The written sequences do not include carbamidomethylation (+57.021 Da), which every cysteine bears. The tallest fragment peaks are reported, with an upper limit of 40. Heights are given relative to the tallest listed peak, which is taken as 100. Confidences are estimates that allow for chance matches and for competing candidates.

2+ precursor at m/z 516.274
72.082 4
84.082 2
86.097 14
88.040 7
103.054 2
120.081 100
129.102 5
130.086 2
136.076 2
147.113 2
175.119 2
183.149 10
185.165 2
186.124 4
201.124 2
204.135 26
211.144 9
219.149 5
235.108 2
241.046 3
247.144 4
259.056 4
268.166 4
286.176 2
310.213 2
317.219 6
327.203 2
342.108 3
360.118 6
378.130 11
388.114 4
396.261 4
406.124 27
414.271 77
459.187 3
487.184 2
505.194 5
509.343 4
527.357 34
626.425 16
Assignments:
72.082 → immonium V
84.082 → immonium K-NH3
86.097 → immonium L/I
88.040 → immonium D
120.081 → immonium F
129.102 → y1-H2O
130.086 → y1-NH3
147.113 → y1
183.149 → IP-CO internal
186.124 → y2-H2O
204.135 → y2
211.144 → IP internal
219.149 → FV-CO internal
241.046 → b2-H2O
247.144 → FV internal
259.056 → b2
268.166 → PIG internal
310.213 → VIP internal
317.219 → y3
378.130 → a3
388.114 → b3-H2O
396.261 → y4-H2O
406.124 → b3
414.271 → y4
487.184 → b4-H2O
505.194 → b4
527.357 → y5
626.425 → y6
Peptide candidates:
1. [+27.9949]-DDFVIPIGK [0.85]
Chemical formula: C48H74N10O15; Calculated mass: 1030.5335 Da; Intensity explained: 93%; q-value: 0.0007; Source protein: Pyruvate dehydrogenase E1 component subunit beta (SMACR_01215, A0A8S8ZN94); Residues: 238-246; Precursor neutral mass: 1030.533 Da

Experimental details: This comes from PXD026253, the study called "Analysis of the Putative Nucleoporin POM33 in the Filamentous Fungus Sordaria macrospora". Sample organism: Sordaria macrospora. Conditions of this sample: material: mycelium; medium: biomalt maize medium (BMM), liquid; time: 3 days growth; extract: anti-TagRFP-T pulldown, in-gel tryptic digest. Proteolysis: trypsin. MS/MS acquired on Q Exactive HF. Fragments with a clear isotope pattern were recalculated as singly charged ions.